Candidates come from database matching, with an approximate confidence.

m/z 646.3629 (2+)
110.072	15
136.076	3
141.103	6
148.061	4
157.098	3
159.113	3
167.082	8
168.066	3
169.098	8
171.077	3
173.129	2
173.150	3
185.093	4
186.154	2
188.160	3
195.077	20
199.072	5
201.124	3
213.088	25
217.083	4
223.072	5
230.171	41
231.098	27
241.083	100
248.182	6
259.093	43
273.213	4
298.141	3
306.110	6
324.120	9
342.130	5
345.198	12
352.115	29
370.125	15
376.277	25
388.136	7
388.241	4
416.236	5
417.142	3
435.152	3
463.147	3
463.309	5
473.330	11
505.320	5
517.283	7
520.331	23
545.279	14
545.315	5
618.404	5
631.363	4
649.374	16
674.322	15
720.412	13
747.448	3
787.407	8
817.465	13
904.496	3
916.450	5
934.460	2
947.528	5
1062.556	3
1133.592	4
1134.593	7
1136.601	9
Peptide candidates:
1) [TMT6plex]-DAEELEK[TMT6plex]	0.70
2) [TMT6plex]-DAEQ[Deamidated]IQ[Deamidated]K[TMT6plex]	0.20
Observed mass: 1290.711 Da
Marked peaks, assuming the first:
- 376.277: y1+
- 505.320: y2+
- 618.404: y3+
- 747.448: y4+
- 947.528: y6+
- 345.198: b1+
- 416.236: b2+
- 545.279: b3+
- 674.322: b4+
- 787.407: b5+
- 916.450: b6+
- 388.241: a2+
- 517.283: a3+
- 230.171: intact tag

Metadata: Sample from Mus musculus. Experimental condition: strain: C57BL/6J; material: pancreatic islets.